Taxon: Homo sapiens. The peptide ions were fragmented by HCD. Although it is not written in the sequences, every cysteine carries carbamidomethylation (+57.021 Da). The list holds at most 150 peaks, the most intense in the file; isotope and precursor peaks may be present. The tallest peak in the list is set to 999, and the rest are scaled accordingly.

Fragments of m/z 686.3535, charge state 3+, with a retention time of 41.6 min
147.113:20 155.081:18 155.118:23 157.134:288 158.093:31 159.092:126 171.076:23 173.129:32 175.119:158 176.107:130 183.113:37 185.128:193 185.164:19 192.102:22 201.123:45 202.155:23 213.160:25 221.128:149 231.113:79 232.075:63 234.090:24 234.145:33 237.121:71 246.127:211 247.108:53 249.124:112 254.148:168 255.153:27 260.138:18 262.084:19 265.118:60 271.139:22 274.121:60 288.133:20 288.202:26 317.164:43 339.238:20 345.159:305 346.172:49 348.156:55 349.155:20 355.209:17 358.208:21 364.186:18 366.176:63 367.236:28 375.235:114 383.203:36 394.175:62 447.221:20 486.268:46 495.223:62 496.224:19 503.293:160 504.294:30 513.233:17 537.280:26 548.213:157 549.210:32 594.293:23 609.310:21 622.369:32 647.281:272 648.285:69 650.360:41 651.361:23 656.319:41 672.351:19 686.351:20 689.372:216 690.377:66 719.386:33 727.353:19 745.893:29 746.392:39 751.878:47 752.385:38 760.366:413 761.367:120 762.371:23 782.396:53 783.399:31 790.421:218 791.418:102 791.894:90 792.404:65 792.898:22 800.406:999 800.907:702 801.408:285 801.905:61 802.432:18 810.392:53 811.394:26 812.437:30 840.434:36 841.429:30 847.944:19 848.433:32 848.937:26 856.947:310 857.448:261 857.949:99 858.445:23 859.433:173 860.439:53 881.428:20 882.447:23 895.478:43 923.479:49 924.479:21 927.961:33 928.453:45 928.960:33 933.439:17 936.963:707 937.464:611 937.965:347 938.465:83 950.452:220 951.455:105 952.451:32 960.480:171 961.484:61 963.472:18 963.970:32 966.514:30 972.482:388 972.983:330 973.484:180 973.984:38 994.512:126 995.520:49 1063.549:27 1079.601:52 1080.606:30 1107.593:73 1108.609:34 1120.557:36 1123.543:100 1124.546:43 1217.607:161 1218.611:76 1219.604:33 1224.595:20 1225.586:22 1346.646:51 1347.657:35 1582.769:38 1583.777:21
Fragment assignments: 175.119 [y1 +R], 288.202 [y2 +L], 375.235 [y3 +S], 503.293 [y4 +Q], 689.372 [y5 +W], 790.421 [y6 +T], 950.452 [y7 +C], 1120.557 [y9 +GL], 1217.607 [y10 +P], 609.310 [y10^2], 1346.646 [y11 +E], 751.878 [y12^2 +R], 800.406 [y13^2 +P], 856.947 [y14^2 +L], 936.963 [y15^2 +C], 972.482 [y16^2 +A], 185.128 [b2 +LA], 345.159 [b3 +C], 840.434 [b7], 994.512 [b9 +PG], 1107.593 [b10 +L], 158.093 [y1-NH3], 358.208 [y3-NH3], 486.268 [y4-NH3], 672.351 [y5-NH3], 1582.769 [y13-NH3], 791.894 [y13-NH3^2], 847.944 [y14-H2O^2], 848.433 [y14-NH3^2], 927.961 [y15-H2O^2], 928.453 [y15-NH3^2], 963.472 [y16-H2O^2], 963.970 [y16-NH3^2], 537.280 [b5-H2O], 157.134 [a2], 317.164 [a3], 966.514 [a9], 1079.601 [a10], 686.351 [prec^3], 155.081 [internal PG], 173.129 [internal SL-CO], 183.113 [internal SL-H2O], 201.123 [internal SL], 232.075 [internal AC], 234.090 [internal CT-CO], 246.127 [internal CL-CO], 260.138 [internal TW-CO], 262.084 [internal CT], 274.121 [internal CL], 288.133 [internal TW], 383.203 [internal PRE], 650.360 [internal PREPGL], 159.092 [immonium W], 504.294 [y4 isotope], 651.361 [internal PREPGL isotope], 690.377 [y5 isotope], 752.385 [y12^2 isotope], 791.418 [y6 isotope], 800.907 [y13^2 isotope], 801.408 [y13^2 2nd isotope], 801.905 [y13^2 3rd isotope], 848.937 [y14-NH3^2 isotope], 857.448 [y14^2 isotope], 857.949 [y14^2 2nd isotope], 858.445 [y14^2 3rd isotope], 928.960 [y15-NH3^2 isotope], 937.464 [y15^2 isotope], 937.965 [y15^2 2nd isotope], 938.465 [y15^2 3rd isotope], 951.455 [y7 isotope], 952.451 [y7 2nd isotope], 972.983 [y16^2 isotope], 973.484 [y16^2 2nd isotope], 973.984 [y16^2 3rd isotope], 995.520 [b9 isotope], 1080.606 [a10 isotope], 1218.611 [y10 isotope], 1347.657 [y11 isotope], 1583.777 [y13-NH3 isotope]
Possible sequences:
* LACLPREPGLCTWQSLR (very high)
Modified residues: only the fixed ones
Calculated monoisotopic mass: 2056.0346 Da
Share of listed intensity explained: 71%
Protein: Metalloproteinase inhibitor 1 (TIMP1, P01033)
Residues: 187-203
Organism: Homo sapiens
Measured neutral mass: 2056.039 Da
Order not fixed by the main ion series: none